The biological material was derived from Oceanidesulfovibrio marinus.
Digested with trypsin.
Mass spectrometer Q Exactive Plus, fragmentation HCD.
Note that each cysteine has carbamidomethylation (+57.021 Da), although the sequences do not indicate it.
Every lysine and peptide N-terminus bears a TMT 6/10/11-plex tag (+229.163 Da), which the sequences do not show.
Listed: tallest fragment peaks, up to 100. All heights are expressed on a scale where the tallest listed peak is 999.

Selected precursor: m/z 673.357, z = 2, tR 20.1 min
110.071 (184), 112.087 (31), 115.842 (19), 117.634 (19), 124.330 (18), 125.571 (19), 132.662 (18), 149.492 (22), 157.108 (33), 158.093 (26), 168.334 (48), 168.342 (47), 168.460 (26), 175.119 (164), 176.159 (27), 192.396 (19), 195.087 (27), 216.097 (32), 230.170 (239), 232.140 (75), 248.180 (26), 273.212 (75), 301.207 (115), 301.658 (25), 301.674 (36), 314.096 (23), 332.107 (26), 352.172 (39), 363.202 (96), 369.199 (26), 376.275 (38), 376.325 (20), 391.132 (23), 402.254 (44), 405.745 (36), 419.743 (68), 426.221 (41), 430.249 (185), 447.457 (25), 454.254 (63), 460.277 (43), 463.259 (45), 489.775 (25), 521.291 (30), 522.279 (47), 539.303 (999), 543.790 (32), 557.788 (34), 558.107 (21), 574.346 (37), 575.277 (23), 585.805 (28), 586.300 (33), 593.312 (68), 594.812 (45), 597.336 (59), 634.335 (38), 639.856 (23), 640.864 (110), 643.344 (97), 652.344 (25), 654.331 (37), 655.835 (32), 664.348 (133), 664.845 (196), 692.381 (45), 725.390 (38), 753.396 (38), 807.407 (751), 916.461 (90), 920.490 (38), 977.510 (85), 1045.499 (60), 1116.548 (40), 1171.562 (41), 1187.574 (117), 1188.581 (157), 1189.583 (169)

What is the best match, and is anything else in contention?
AEYVDLGHGR (99%)

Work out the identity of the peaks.
539.30 → y5
807.41 → b5
230.17 → cleaved tag
664.85 → precursor-NH3^2
430.25 → b2
110.07 → imm H
175.12 → y1
664.35 → precursor-H2O^2
301.21 → b1
916.46 → y8
977.51 → b7
232.14 → y2
273.21 → a1
593.31 → b3
1045.50 → y9
522.28 → y5-NH3
692.38 → b4
402.25 → a2
426.22 → y4
352.17 → y3-NH3
920.49 → b6
753.40 → y7
654.33 → y6
557.79 → b8^2
157.11 → y1-H2O
586.30 → b9^2
112.09 → imm R-NH3
195.09 → int GH
158.09 → y1-NH3
369.20 → y3

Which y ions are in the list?
y1, y2, y3, y4, y5, y6, y7, y8 and y9.

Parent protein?
Insulinase family protein (E8L03_07705, A0ABX6NDZ7), residues 498 to 507; the same sequence is also encoded elsewhere (other genes: 1).